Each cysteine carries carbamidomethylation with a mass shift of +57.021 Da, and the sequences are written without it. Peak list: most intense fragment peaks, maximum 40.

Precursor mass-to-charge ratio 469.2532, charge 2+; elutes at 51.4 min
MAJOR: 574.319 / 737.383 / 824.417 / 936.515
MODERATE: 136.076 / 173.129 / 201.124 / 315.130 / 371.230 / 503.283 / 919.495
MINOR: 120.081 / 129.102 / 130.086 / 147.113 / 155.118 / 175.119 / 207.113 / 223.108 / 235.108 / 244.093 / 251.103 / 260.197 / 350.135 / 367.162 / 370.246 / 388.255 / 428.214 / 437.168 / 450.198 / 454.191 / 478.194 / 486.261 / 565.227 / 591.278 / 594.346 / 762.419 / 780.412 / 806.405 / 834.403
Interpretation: LSYADQLK, probability 99%
Modified residues: none; Formula: C42H68N10O14; Precursor mass error: +0.2 ppm; Share of listed intensity explained: 76%; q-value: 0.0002; Protein match: Uncharacterized protein (g.13433, A0A1B6FN23); Position in protein: 176-183; Precursor neutral mass: 936.492 Da; Residues the ladder does not order: none
Annotated peaks: 129.102 y1-18, 130.086 y1-17, 136.076 Imm-Y, 147.113 y1, 173.129 a2, 201.124 b2, 207.113 YA-28 internal, 223.108 SY-28 internal, 235.108 YA internal, 244.093 DQ internal, 251.103 SY internal, 260.197 y2, 315.130 ADQ internal, 350.135 YAD internal, 370.246 y3-18, 371.230 y3-17, 388.255 y3, 428.214 ADQL internal, 437.168 SYAD internal, 478.194 YADQ internal, 486.261 y4-17, 503.283 y4, 574.319 y5, 737.383 y6, 806.405 y7-18, 824.417 y7

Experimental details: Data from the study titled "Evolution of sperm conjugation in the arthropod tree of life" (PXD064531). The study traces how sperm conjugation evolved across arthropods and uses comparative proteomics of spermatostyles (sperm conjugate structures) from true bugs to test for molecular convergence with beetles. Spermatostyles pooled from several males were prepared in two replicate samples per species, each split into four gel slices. Sample details: organism: Cuerna striata; material: spermatostyles (pooled from several males); extract: SDS-PAGE gel slice, in-gel tryptic digest; fraction: gel slice 3. The protein sample was treated with trypsin for digestion. Acquired on Orbitrap Fusion Lumos.